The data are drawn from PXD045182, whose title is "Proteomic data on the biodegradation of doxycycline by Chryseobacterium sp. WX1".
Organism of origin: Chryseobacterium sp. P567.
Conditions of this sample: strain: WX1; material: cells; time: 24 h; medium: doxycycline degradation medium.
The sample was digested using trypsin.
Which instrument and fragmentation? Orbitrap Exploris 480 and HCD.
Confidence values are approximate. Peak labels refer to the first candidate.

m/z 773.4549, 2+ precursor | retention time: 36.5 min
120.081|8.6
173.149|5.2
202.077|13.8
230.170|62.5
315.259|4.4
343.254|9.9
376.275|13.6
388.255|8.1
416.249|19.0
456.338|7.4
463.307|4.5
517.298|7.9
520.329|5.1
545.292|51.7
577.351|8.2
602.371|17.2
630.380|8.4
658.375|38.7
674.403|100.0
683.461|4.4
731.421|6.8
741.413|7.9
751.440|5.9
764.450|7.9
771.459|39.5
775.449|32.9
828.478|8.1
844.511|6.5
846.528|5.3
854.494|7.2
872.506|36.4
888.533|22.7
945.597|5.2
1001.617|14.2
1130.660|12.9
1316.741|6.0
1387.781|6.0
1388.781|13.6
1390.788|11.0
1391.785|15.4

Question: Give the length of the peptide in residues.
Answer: Residues: 10.

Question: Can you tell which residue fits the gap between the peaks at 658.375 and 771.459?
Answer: With a residue mass of 113.084, leucine or isoleucine (L/I) matches the gap of 113.084.

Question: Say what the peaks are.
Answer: y1 +K[TMT6plex] (376.275) | y2 +S (463.307) | y3 +G (520.329) | y4 +G (577.351) | y5 +P (674.403) | y6 +T (775.449) | y7 +L (888.533) | y8 +I (1001.617) | y9 +E (1130.660) | b1 +[TMT6plex]-W (416.249) | b2 +E (545.292) | b3 +I (658.375) | b4 +L (771.459) | b5 +T (872.506) | b5-18 (854.494) | a1 (388.255) | a2 (517.298) | a3 (630.380) | a5 (844.511) | p-18^2 (764.450) | cleaved tag (230.170)

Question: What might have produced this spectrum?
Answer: [TMT6plex]-WEILTPGGSK[TMT6plex] (confident)

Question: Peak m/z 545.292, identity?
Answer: m/z 545.292 is labelled b2, which refers to the first 2 residues (WE), charge 1+.

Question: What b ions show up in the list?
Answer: b1, b2, b3, b4 and b5.

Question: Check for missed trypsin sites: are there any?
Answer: There are none.

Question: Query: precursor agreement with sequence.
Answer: Theoretical m/z 773.4557; mass error -1.0 ppm.